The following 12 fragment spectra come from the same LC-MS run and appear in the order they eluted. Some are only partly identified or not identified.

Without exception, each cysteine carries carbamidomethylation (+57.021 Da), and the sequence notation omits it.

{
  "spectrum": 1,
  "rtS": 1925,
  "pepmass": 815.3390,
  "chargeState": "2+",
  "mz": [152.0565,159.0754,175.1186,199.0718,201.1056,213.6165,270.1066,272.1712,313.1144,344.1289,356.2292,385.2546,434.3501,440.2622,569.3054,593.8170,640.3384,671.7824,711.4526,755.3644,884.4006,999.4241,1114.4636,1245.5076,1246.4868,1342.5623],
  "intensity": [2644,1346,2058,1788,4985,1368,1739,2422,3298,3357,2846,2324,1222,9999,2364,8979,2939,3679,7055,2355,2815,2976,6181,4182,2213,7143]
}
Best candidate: ASEPMDDEDAEPAPR
Chance of being right: 99%
Not ruled out: n/a
Modified residues: none | Theoretical neutral mass: 1628.6624 Da
Identified fragments: y4 440.2622, y12 1342.5623, y10 1114.4636, y11 1245.5076, y12(2+) 671.7824, int. PMD 344.1289, y9 999.4241, y6 640.3384, y8 884.4006, y2 272.1712, y5 569.3054, y7 755.3644, y1 175.1186, b3-18 270.1066, b2 159.0754

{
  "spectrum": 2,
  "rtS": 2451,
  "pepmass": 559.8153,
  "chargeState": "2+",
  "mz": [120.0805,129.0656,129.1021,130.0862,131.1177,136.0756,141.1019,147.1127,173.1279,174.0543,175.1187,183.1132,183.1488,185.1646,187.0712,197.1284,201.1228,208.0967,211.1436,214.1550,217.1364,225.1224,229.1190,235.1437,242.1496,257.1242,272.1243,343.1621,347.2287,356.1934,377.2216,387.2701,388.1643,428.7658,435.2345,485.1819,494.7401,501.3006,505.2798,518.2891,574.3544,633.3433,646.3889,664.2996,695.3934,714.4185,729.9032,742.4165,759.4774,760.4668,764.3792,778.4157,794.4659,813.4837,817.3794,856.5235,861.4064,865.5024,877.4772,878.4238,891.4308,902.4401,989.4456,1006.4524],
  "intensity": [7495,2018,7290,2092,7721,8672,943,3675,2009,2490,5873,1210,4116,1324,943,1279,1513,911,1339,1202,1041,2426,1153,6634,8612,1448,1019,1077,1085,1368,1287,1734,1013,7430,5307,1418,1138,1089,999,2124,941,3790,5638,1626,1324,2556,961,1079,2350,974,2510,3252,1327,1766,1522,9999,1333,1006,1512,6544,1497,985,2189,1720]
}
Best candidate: GAIVGM(ox)GAVVTK
Chance of being right: 90%
Not ruled out: n/a
Modified residues: oxidation on M6 | Theoretical neutral mass: 1117.6165 Da
Identified fragments: b3 242.1496, y1-18 129.1021, y1 147.1127, y8 778.4157, y8-64 714.4185, y1-17 130.0862, b2 129.0656, y9-64 813.4837, y9 877.4772, a3 214.1550, y3 347.2287, y6 574.3544
Likely co-fragmented peptide: LDNLNDPYR, charge 2, m/z 560.27; its peaks: y1 175.1187, b2 229.1190, b3 343.1621, y3 435.2345, y5 664.2996, y7 891.4308, y8 1006.4524

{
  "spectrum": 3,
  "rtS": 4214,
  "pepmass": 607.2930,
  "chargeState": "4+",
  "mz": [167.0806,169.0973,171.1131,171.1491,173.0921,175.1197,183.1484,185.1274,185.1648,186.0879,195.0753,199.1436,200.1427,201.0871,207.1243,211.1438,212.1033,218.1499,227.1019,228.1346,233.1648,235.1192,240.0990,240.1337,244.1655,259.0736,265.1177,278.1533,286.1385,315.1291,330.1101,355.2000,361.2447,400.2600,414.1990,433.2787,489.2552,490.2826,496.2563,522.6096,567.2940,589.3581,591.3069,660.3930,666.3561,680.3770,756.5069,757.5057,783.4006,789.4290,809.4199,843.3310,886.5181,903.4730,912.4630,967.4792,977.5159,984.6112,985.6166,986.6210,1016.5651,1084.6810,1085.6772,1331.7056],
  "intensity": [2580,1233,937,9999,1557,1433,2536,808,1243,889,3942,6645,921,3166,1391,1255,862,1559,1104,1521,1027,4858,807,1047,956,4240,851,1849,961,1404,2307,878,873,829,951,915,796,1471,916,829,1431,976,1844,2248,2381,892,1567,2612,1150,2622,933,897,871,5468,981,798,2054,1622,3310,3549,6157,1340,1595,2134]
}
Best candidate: QM(ox)AEQGAEPHPEKPAELAAFMK
Chance of being right: 90%
Not ruled out: n/a
Modified residues: oxidation on M2 | Theoretical neutral mass: 2425.1406 Da
Identified fragments: b2-17 259.0736, y12(2+) 666.3561, b3-17 330.1101, y12 1331.7056, y9 977.5159, y2 278.1533, y5 567.2940, y14(2+) 783.4006, y7 809.4199, y4 496.2563, b8-18 843.3310, y6 680.3770, b2-64 212.1033, y14(3+) 522.6096, y18-17(2+) 967.4792, y9(2+) 489.2552
Likely co-fragmented peptide: VVINEAVELTK, charge 2, m/z 607.85; its peaks: b2 199.1436, y3 361.2447, y4 490.2826, y5 589.3581, y6 660.3930, y7 789.4290, y8 903.4730, y9 1016.5651

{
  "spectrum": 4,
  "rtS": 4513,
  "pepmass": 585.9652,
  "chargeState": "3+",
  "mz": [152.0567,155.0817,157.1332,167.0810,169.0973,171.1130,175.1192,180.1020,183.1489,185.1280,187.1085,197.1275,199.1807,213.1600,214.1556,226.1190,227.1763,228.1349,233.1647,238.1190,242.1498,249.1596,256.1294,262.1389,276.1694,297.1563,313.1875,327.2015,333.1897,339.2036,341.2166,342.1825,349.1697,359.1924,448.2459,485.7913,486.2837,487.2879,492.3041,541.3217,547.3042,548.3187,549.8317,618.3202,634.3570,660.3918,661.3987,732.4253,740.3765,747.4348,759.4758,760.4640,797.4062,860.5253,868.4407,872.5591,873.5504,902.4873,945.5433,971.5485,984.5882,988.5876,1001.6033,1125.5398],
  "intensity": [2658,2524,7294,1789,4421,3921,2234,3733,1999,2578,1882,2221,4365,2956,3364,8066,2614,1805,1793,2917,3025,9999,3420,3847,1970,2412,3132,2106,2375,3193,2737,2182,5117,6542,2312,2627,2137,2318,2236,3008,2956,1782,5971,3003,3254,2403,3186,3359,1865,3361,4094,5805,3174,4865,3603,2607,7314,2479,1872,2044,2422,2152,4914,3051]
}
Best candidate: YLPSAVEQAAQQHWK
Chance of being right: 90%
Not ruled out: n/a
Modified residues: none | Theoretical neutral mass: 1754.8740 Da
Identified fragments: a2 249.1596, y7 868.4407, y6 797.4062, y9 1125.5398, y2 333.1897, y13(2+) 740.3765

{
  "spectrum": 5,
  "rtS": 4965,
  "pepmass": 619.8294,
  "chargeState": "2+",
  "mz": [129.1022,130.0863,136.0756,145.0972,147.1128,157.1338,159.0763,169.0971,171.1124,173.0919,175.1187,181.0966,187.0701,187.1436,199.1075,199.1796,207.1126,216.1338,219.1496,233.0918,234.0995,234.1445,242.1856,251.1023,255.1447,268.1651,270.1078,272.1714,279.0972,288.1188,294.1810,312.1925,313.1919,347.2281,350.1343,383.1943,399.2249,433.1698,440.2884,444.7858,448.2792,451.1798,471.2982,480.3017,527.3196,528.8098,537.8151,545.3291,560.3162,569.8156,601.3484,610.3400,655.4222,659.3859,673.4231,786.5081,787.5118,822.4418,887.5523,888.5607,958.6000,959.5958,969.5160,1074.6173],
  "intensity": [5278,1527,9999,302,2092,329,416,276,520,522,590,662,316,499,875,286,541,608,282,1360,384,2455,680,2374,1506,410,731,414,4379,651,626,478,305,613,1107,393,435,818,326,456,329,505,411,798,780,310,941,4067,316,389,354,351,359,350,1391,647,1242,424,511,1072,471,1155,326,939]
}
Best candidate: TPAFYVGALGSR
Chance of being right: 98%
Not ruled out: n/a
Modified residues: none | Theoretical neutral mass: 1237.6455 Da
Identified fragments: immonium Y 136.0756, b2 199.1075, b2-18 181.0966, y1 175.1187, a2 171.1124, y8 822.4418, y7 659.3859, y9 969.5160, y6 560.3162

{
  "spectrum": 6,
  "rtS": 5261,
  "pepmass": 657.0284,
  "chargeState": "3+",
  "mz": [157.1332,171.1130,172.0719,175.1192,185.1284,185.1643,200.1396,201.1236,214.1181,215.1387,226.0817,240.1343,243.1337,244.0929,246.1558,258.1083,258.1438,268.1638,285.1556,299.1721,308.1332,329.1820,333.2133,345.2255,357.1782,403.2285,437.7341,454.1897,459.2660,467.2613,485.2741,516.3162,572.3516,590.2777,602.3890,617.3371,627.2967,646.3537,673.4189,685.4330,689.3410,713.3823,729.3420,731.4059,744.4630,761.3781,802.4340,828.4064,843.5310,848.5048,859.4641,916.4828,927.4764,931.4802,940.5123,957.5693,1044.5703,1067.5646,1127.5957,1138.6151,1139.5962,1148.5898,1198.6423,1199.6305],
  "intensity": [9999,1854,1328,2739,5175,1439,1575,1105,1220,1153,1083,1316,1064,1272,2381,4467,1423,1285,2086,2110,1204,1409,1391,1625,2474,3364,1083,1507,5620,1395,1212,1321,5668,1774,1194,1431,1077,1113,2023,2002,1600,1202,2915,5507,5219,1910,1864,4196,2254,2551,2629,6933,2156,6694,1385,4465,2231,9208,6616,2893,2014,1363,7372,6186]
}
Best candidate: LGQSVVIENLGGAGGTIGAQK
Chance of being right: 99%
Not ruled out: n/a
Modified residues: none | Theoretical neutral mass: 1968.0640 Da
Identified fragments: y11 916.4828, y8 731.4059, y4 403.2285, y10 859.4641, b3 299.1721, y9 802.4340, b2 171.1130, y2-17 258.1438, y3-17 329.1820, b5-18 467.2613, b9 940.5123, y5 516.3162, b5 485.2741
Likely co-fragmented peptide: GAEVNVAAGVLSVK, charge 2, m/z 657.38; its peaks: b3 258.1083, y3 333.2133, b4 357.1782, y6 602.3890, y8 744.4630, y9 843.5310, y10 957.5693

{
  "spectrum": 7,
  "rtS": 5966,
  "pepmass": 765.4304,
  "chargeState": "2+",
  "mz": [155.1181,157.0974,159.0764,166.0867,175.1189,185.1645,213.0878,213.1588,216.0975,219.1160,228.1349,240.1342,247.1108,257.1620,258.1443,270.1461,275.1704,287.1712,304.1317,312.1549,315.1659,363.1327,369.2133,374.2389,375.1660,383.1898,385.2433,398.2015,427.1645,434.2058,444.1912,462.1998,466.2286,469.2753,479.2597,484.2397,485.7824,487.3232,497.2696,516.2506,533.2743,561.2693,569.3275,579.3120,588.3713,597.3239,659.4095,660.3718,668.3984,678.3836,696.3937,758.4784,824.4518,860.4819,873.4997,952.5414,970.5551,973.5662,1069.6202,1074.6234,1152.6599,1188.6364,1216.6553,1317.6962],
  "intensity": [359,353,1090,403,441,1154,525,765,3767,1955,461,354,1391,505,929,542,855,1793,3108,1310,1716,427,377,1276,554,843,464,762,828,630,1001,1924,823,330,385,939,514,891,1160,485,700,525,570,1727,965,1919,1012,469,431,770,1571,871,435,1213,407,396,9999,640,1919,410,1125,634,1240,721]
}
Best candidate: LVENTLSLELGVSR
Chance of being right: 90%
Not ruled out: n/a
Modified residues: none | Theoretical neutral mass: 1528.8461 Da
Identified fragments: y8 860.4819, a2 185.1645, b2 213.1588, y12 1317.6962, y9 973.5662, y6 660.3718, y1 175.1189, y10 1074.6234
Likely co-fragmented peptide: SAGVM(ox)VPDVATLVQK, charge 2, m/z 765.91; its peaks: b2 159.0764, b3 216.0975, y2 275.1704, b4 315.1659, y3 374.2389, b5 462.1998, y4 487.3232, b6 561.2693, y5 588.3713, y6 659.4095, y7 758.4784, y8 873.4997, y9 970.5551, y10 1069.6202, y11 1216.6553

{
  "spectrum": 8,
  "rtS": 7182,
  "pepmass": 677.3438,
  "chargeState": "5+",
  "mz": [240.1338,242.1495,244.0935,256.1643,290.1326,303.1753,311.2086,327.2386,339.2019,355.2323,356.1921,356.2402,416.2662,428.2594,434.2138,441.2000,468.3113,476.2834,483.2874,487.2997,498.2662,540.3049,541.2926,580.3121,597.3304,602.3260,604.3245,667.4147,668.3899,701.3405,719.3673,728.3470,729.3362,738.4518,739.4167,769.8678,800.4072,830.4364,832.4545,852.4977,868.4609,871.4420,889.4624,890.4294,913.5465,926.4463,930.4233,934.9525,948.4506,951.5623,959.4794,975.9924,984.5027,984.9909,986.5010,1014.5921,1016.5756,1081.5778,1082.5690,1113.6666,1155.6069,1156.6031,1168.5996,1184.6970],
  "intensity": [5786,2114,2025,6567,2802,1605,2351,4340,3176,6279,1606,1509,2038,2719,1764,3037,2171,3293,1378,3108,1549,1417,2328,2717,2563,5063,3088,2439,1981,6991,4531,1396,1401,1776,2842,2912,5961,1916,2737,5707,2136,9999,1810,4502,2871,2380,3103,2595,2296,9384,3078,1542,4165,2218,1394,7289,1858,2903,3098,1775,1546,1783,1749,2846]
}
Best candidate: SGLTLHLSEHHGDATPGSAVFIPVEDIDALQR
Chance of being right: 90%
Not ruled out: n/a
Modified residues: none | Theoretical neutral mass: 3381.6953 Da
Identified fragments: b3-18 240.1338, y5 602.3260, b18-18(2+) 890.4294, y4 487.2997, y8 959.4794, b15-18(2+) 769.8678, b19(2+) 934.9525, y3 416.2662, y7 830.4364, y10 M+1 1156.6031, y2 303.1753, y10 1155.6069, b14(2+) 728.3470
Likely co-fragmented peptide: IAAVIGAAANVIAAE, charge 2, m/z 677.39; its peaks: b3 256.1643, y3 290.1326, b4 355.2323, b8 667.4147, b9 738.4518, b10 852.4977, b11 951.5623

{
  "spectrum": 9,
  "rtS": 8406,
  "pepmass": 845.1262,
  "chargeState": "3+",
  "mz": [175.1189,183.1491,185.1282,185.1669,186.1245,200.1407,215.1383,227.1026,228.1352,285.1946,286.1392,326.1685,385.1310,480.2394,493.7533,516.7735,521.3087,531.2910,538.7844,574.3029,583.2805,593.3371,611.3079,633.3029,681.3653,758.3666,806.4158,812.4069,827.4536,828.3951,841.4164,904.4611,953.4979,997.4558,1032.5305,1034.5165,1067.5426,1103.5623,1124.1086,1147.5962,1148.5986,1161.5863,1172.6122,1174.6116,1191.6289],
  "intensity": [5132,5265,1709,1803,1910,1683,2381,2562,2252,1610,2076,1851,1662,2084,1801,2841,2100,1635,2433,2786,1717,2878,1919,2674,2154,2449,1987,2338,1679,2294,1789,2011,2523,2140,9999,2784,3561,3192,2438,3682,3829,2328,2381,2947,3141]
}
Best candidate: GVKDESITFVALVAAPEGVEVFQK
Chance of being right: 90%
Not ruled out: n/a
Modified residues: none | Theoretical neutral mass: 2532.3476 Da
Identified fragments: y9 1032.5305, b11 M+1 1148.5986, b11 1147.5962, y10 1103.5623, y11 1174.6116, y9(2+) 516.7735, b11(2+) 574.3029, b10(2+) 538.7844, b8-18 812.4069, y4 521.3087, b9-18(2+) 480.2394, int. EGV 286.1392, b3 285.1946

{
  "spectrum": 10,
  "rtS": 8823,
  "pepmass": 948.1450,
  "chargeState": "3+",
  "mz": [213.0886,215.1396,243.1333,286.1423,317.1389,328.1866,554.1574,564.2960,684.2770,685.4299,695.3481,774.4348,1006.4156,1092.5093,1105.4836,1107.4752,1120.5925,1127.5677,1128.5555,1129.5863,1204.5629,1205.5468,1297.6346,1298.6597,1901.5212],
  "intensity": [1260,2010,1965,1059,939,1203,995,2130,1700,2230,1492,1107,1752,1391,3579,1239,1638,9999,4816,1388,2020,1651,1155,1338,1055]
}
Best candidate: AIGM(ox)MHYDAVVLDLGLPDDDGVALLGR
Chance of being right: 30%
Not ruled out: AIGMM(ox)HYDAVVLDLGLPDDDGVALLGR, probability 30%
These differ only in where the modification sits.
Identified fragments, taking the likeliest candidate: y11 1127.5677, b10 1105.4836, y7 685.4299, y11(2+) 564.2960, b11 1204.5629, b9 1006.4156, int. PD 213.0886, int. VLD 328.1866, int. DAV 286.1423

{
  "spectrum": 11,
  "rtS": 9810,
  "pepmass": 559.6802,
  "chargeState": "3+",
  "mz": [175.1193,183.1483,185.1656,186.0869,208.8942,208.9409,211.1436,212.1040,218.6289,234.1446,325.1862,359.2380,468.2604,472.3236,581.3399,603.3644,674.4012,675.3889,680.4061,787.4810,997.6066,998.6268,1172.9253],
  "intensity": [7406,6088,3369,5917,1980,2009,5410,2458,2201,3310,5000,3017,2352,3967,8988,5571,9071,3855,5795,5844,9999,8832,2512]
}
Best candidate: KQPNLVPLLAMLLAR
Chance of being right: 99%
Not ruled out: n/a
Modified residues: none | Theoretical neutral mass: 1676.0171 Da
Identified fragments: y9 997.6066, y6 674.4012, b5 581.3399, y1 175.1193, int. PL-28 183.1483, y7 787.4810, b6 680.4061, y5 603.3644, int. PL 211.1436, int. PNL 325.1862, y4 472.3236, y3 359.2380, int. PN 212.1040, b4 468.2604

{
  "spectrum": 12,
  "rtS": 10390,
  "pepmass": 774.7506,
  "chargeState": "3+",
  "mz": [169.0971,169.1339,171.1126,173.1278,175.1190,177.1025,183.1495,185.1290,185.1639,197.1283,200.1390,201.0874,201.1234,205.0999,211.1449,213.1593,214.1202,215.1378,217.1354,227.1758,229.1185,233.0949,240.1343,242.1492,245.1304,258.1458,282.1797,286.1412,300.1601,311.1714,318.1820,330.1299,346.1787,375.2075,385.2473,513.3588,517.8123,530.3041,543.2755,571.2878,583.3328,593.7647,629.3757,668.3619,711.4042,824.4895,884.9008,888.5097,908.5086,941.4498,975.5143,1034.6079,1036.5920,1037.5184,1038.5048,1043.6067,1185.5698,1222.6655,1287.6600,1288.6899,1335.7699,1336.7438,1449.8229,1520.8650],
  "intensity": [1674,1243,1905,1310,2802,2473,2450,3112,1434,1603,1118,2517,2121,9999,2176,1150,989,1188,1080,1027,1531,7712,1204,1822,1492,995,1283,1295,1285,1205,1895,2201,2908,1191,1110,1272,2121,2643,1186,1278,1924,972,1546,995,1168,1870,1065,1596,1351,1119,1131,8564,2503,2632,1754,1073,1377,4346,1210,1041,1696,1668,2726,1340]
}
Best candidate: TMLAEEVAAALGMPLLQWHIK
Chance of being right: 90%
Not ruled out: n/a
Modified residues: none | Theoretical neutral mass: 2321.2276 Da
Identified fragments: a2 205.0999, y8 1034.6079, b2 233.0949, y10 1222.6655, b3 346.1787, y19-18(2+) 1036.5920, int. AEE 330.1299, y8(2+) 517.8123, y4 583.3328, a3 318.1820, y6 824.4895, int. VAA 242.1492, y11 1335.7699, y5 711.4042, int. AAA 214.1202

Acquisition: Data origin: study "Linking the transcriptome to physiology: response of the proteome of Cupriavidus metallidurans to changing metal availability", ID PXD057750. The sample analysed here came from Cupriavidus metallidurans CH34. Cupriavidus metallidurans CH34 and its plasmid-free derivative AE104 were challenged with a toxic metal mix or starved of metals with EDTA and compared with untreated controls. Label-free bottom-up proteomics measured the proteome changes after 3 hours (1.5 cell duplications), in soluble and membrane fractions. Sample conditions: medium: Tris-buffered mineral salt medium with sodium gluconate. Protein digestion was performed with trypsin. Fragmentation by HCD; spectra measured on Orbitrap Exploris 480.